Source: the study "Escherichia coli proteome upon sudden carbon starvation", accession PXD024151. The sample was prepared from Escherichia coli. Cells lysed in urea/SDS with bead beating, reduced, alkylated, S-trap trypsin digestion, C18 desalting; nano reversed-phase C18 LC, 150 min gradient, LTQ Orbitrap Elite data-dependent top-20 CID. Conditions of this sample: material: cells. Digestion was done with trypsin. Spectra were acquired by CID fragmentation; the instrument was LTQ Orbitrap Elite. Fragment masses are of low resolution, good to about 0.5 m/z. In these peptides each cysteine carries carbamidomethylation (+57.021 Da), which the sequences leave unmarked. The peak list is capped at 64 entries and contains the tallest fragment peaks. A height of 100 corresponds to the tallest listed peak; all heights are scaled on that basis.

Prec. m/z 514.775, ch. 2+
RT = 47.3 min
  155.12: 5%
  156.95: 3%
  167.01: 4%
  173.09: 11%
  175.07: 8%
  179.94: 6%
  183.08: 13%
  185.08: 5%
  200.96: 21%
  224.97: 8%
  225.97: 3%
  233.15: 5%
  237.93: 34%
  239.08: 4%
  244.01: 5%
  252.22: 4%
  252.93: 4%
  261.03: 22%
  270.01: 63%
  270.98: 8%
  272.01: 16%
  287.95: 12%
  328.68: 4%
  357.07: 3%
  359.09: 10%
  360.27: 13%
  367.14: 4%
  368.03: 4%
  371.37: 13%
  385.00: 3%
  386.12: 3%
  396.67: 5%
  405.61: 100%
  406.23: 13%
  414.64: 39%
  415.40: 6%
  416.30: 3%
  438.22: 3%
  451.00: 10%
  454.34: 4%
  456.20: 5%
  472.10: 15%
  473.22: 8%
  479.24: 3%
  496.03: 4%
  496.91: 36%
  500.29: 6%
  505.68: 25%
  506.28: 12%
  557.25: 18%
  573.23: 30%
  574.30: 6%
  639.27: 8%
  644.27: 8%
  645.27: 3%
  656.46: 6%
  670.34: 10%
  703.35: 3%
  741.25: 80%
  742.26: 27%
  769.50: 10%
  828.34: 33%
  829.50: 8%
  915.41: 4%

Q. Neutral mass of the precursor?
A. Applying (m/z − 1.00728) × 2 yields 1027.535 Da.

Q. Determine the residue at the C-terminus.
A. Arginine, i.e. R.

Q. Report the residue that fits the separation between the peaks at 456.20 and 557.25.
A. The distance between the peaks is 101.05, which fits the residue mass of threonine (T), 101.05.

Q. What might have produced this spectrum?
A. (pyro)-QQESTLAIR
How sure: good
Alternatives: none found

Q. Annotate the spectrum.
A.
175.07,y1 +R
287.95,y2 +I
359.09,y3 +A
472.10,y4 +L
573.23,y5 +T
456.20,b4
557.25,b5 +T
670.34,b6 +L
741.25,b7 +A
156.95,y1-H2O
270.01,y2-H2O
505.68,precursor-H2O^2
574.30,y5 13C
742.26,b7 13C

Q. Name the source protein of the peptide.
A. Modulator protein MzrA (mzrA, P42615), residues 33 to 41.

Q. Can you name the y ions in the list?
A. y1, y2, y3, y4 and y5.

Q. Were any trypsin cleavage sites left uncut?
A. No missed sites.

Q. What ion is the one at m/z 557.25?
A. mz=557.25; ion=b5; description=the first 5 residues (QQEST), charge 1+